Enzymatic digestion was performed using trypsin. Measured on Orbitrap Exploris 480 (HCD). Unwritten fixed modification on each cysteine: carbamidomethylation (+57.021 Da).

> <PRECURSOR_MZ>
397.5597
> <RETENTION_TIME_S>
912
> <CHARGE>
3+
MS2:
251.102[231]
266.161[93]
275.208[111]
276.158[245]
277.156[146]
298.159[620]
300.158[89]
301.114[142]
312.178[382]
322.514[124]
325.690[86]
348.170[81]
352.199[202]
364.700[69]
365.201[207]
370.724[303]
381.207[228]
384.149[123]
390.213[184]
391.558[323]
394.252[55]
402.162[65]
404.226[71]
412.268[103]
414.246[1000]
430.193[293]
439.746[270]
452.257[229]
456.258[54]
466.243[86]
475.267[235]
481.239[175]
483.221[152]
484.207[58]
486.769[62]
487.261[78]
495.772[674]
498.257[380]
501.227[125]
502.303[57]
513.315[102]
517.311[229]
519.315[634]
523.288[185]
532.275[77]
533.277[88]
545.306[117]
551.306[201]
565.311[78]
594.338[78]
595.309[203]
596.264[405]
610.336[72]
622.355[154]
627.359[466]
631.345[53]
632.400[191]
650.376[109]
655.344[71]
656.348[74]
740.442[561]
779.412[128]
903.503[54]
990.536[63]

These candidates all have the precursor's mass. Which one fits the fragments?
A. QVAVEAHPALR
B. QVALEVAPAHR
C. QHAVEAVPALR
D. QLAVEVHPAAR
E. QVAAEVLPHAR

It is D, QLAVEVHPAAR. Matching the b and y ions to the spectrum gives 0 for A, 7 for B, 0 for C, 9 for D and 0 for E.

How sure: very strong, 99%
What each peak is:
  414.246 y(4)
  551.306 y(5) +H
  276.158 y(5)++
  650.376 y(6) +V
  325.690 y(6)++
  779.412 y(7) +E
  390.213 y(7)++
  439.746 y(8)++ +V
  475.267 y(9)++ +A
  381.207 y(7)-H2O++
  523.288 b(5)-H2O
  622.355 b(6)-H2O
  391.558 p-H2O+++
  300.158 AVE internal
Probably mixed in: TVNDAVSYINTHKK, 4+, precursor 398.21. Ions: y(2) 275.208, y(3) 412.268, b(4) 430.193, y(4) 513.315, y(5) 627.359, y(6) 740.442, y(7) 903.503, y(8) 990.536